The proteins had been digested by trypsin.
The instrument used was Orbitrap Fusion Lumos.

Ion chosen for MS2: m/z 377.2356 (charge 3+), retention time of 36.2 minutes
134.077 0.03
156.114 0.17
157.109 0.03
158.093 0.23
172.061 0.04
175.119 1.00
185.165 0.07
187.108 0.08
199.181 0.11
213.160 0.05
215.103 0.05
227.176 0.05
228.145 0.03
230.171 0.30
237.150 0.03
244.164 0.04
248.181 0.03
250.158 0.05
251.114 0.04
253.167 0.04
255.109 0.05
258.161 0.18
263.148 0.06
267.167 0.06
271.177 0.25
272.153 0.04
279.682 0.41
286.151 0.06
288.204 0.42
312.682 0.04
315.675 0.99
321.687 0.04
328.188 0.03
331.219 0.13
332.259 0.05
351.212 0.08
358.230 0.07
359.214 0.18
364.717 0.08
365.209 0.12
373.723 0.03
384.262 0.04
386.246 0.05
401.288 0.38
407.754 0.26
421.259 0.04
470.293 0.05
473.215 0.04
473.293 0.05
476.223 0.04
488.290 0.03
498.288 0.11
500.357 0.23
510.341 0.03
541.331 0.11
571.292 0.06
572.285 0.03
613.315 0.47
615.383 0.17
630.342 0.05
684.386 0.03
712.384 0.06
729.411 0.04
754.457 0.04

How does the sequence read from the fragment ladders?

The precursor has m/z 377.2356 and charge 3+, which gives a neutral mass of 1128.685 Da.

y series, C-terminal residue first, counted from water plus a proton (19.018):
y1 175.119: +156.101 = R
y2 288.204: +113.085 = L/I
y3 401.288: +113.084 = L/I
y4 500.357: +99.069 = V
y5 615.383: +115.026 = D
Going from the last y ion to the whole peptide (MH+): 514.31 = a gap (could be E + R, or V + W, after taking off the terminal +229.16, in either order)

Starting from a proton (1.007), the b series reads from the N-terminus:
b1 359.214: +358.207 = E with the terminal +229.16
b3 630.342: +271.128 = a gap (could be D + R, in either order)
b4 729.411: +99.069 = V
Taking water and the last b ion from MH+ leaves 382.27 = residues not identified by this step

Given the precursor mass, the b ion at 359.214 and the y ion at 615.383 break bonds that are 156.10 apart: R

The match is the peptide (tmt)-ERDVILR. Its calculated mass is 1128.682 Da. The steps do not tell L from I, so the letters chosen there are not shown by the ladders.

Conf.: near certain
Fragment annotation:
157.11	y1-H2O
158.09	y1-NH3
175.12	y1
185.17	int. VI-CO
187.11	int. DV-CO
199.18	int. IL-CO
213.16	int. VI
215.10	int. DV
227.18	int. IL
230.17	intact tag
258.16	b2++
271.18	y2-NH3
288.20	y2
315.68	b3++
328.19	int. DVI
331.22	a1
359.21	b1
365.21	b4++
384.26	y3-NH3
386.25	y6++
401.29	y3
498.29	b2-NH3
500.36	y4
613.32	b3-NH3
615.38	y5
630.34	b3
712.38	b4-NH3
729.41	b4
754.46	y6-NH3